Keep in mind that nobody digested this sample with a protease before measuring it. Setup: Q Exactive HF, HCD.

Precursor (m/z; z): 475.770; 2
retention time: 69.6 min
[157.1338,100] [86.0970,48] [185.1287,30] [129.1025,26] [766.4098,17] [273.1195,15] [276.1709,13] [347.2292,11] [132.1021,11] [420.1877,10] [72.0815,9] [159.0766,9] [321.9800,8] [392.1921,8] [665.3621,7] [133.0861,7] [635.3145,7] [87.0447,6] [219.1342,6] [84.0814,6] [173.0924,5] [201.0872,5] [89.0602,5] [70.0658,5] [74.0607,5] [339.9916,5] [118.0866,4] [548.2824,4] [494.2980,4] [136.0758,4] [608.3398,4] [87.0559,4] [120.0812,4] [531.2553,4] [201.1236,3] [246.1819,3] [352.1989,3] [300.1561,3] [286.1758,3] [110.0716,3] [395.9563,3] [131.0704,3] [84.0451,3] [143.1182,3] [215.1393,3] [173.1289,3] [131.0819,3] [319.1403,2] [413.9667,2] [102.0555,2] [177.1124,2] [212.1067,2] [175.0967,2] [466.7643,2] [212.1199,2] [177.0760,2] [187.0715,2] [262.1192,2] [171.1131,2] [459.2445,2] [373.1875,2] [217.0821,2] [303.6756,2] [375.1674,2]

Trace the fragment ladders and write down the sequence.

The precursor at m/z 475.770 with charge 2+ has a neutral mass of 949.525 Da.

y series (read from the C-terminus; start 19.018, water plus a proton):
y1 132.1021: +113.0843 = L/I
y2 219.1342: +87.0321 = S
y3 347.2292: +128.0950 = K
y4 494.2980: +147.0688 = F
y5 608.3398: +114.0418 = N
y6 665.3621: +57.0223 = G
y7 766.4098: +101.0477 = T
From the last y ion to the intact peptide (MH+): 184.12 = possibly A + L/I (order not shown)

From the N-terminus, the b series, with one proton (1.007) as its origin:
b2 185.1287: +184.1214 = possibly A + L/I (order not shown)
b3 286.1758: +101.0471 = T

What the steps support is <gap 184.1214>TGNFKSL; they leave the rest open. Mass does not tell L from I, so L stands for either.

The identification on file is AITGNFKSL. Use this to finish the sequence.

184.1214 Da is AI, whose residues add up to 184.121.
Whole peptide: calculated 949.523 Da, measured 949.525.

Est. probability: 0.99
What each peak is: y1+ 132.1021 | y2+ 219.1342 | y3+ 347.2292 | y4+ 494.2980 | y5+ 608.3398 | y6+ 665.3621 | y7+ 766.4098 | b2+ 185.1287 | b3+ 286.1758 | y2-H2O+ 201.1236 | a2+ 157.1338 | precursor-H2O++ 466.7643 | TG-CO internal 131.0819 | TG internal 159.0766 | IT internal 215.1393 | NF internal 262.1192 | TGN internal 273.1195 | FK internal 276.1709 | GNF internal 319.1403 | TGNF internal 420.1877 | immonium T 74.0607 | immonium K-NH3 84.0814 | immonium L/I 86.0970 | immonium N 87.0559 | immonium F 120.0812